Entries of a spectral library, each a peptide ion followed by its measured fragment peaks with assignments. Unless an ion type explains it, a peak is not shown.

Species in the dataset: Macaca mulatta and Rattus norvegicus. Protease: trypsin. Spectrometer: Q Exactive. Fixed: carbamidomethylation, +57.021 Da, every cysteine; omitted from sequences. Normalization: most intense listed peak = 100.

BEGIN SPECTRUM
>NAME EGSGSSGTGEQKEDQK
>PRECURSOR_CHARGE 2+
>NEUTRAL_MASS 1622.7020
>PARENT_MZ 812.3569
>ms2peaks
275.168=100 <y_2>
258.142=94 <y_2-NH3>
1206.551=84 <y_11>
1119.513=77 <y_10>
257.158=75 <y_2-H2O>
961.449=67 <y_8>
803.343=66 <parent-H2O++>
1349.533=63 <b_14>
129.101=51 <y_1-H2O>
1062.503=48 <y_9>
313.111=45 <b_4-H2O>
147.112=41 <y_1>
390.196=35 <y_3>
775.389=35 <y_6>
400.142=20 <b_5-H2O>
519.235=20 <y_4>
647.327=20 <y_5>
130.085=18 <y_1-NH3>
1331.534=18 <b_14-H2O>
1332.515=18 <b_14-NH3>
603.781=16 <y_11++>
501.228=16 <y_4-H2O>
904.416=14 <y_7>
1293.576=14 <y_12>
256.091=12 <b_3-H2O>
274.102=11 <b_3>
169.059=11 <b_2-H2O>
187.069=10 <b_2>
END SPECTRUM
Match probability: 0.99

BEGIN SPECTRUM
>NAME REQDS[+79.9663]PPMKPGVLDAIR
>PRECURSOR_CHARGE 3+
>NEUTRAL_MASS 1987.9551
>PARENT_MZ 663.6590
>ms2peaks
840.488=100 <y_8>
598.254=51 <b_5-H3PO4>
923.397=24 <b_8-H3PO4>
647.367=22 <y_12++>
359.238=16 <y_3>
420.748=16 <y_8++>
743.436=15 <y_7>
529.233=13 <b_4>
630.996=11 <parent-H3PO4+++>
1051.494=11 <b_9-H3PO4>
695.305=10 <b_6-H3PO4>
1021.372=10 <b_8>
175.118=10 <y_1>
587.347=9 <y_5>
968.588=6 <y_9>
454.246=6 <int. PPMK>
348.157=5 <b_6-H3PO4++>
484.795=5 <y_9++>
474.264=5 <y_4>
254.148=4 <int. PGV>
1099.624=4 <y_10>
686.418=4 <y_6>
155.081=4 <int. PG>
357.193=3 <int. PMK>
414.205=3 <b_3>
993.378=3 <a_8>
598.841=3 <y_11++>
482.256=3 <int. PGVLD>
1196.678=3 <y_11>
396.683=3 <b_7-H3PO4++>
229.098=2 <int. PM>
681.878=2 <y_13-H3PO4++>
696.224=2 <b_5>
823.467=2 <y_8-NH3>
526.250=2 <b_9-H3PO4++>
657.977=2 <parent-NH3+++>
766.871=1 <b_14-H3PO4++>
158.091=1 <y_1-NH3>
326.151=1 <int. PPM>
END SPECTRUM
Match probability: 0.99